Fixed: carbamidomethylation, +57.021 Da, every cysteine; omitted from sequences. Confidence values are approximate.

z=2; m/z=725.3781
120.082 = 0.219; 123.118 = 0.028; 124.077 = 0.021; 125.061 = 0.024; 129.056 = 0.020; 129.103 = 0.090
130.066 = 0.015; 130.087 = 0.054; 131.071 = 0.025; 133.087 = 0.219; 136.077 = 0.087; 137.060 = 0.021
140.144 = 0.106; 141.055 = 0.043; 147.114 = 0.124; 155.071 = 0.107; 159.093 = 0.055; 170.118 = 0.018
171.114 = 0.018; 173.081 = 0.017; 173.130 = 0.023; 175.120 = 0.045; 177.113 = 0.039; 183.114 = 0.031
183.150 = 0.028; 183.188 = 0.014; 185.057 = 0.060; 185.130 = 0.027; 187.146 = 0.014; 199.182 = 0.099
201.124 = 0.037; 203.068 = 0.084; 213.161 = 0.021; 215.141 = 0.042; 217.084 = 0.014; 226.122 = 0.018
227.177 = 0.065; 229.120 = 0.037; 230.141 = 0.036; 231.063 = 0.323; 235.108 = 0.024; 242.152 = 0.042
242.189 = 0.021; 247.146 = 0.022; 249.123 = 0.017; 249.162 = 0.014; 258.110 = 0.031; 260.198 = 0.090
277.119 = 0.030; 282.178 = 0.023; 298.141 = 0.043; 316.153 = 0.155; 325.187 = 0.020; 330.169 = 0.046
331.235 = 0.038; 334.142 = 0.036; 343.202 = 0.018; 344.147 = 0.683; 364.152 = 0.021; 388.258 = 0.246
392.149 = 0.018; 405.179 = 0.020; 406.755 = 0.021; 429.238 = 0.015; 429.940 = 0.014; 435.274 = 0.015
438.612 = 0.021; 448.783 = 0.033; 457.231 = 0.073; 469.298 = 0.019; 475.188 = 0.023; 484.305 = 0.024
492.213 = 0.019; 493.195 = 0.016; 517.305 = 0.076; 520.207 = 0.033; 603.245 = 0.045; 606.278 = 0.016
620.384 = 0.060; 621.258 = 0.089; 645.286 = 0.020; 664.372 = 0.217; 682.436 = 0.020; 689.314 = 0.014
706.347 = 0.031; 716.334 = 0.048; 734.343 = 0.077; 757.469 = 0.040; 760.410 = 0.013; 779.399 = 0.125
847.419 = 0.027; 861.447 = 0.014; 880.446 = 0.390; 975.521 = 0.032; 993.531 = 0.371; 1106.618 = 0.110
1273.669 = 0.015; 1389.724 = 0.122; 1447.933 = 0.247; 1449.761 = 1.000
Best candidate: DDLLLTDFEGALK - near certain, 99%
Mass error: +1.2 ppm | Share of listed intensity explained: 68% | Cleavages seen: 11 of 12 | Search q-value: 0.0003 | Protein match: Rab GTPase-activating protein 1 (RABGAP1, Q9Y3P9) | Protein's organism: Homo sapiens | Precursor neutral mass: 1448.742 Da
Peak assignments: y1 147.11, y2 260.20, y3 331.24, y4 388.26, y5 517.31, y6 664.37, y7 779.40, y8 880.45, y9 993.53, y10 1106.62, b2 231.06, b3 344.15, b4 457.23, y1-H2O 129.10, y1-NH3 130.09, y2-H2O 242.19, y9-H2O 975.52, a2 203.07, a3 316.15, a4 429.24, prec 1449.76, internal AL 185.13, internal LT-CO 187.15, internal LL-CO 199.18, internal DL-CO 201.12, internal LT 215.14, internal TD 217.08, internal LL 227.18, internal DL 229.12, internal GAL 242.15, internal FE-CO 249.12, internal EGA 258.11, internal FE 277.12, internal LTD 330.17, internal FEG 334.14, internal TDF 364.15, internal DFE 392.15, internal FEGA 405.18, internal TDFE 493.20, imm F 120.08

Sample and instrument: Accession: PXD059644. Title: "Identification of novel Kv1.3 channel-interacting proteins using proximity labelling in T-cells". This sample is of Homo sapiens origin. Sample details: strain: Jurkat clone E6-1; material: cells; medium: RPMI-1640 with 10% FBS. Protein digestion was performed with trypsin. The instrument was Q Exactive. Fragment m/z values are singly charged equivalents where a charge could be assigned, and as recorded otherwise.